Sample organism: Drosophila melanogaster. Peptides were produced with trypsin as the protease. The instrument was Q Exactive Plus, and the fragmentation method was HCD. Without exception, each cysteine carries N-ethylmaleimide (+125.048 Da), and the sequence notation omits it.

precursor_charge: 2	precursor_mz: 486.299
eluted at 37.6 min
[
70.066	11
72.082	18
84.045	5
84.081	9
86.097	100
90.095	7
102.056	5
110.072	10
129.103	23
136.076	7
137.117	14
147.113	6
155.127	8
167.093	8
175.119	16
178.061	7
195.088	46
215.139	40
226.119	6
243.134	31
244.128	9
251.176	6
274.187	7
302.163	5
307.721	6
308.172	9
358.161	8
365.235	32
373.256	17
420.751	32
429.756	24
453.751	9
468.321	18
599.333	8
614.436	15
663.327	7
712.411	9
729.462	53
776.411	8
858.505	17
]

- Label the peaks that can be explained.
  175.119	y1
274.187	y2
373.256	y3
614.436	y5
307.721	y5++
729.462	y6
365.235	y6++
858.505	y7
429.756	y7++
243.134	b2
358.161	b3
420.751	y7-H2O++
215.139	a2
244.128	internal DK
72.082	imm V
84.045	imm E-H2O
84.081	imm K-NH3
86.097	imm L/I
102.056	imm E

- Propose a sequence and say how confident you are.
  IEDKLVVR (0.99)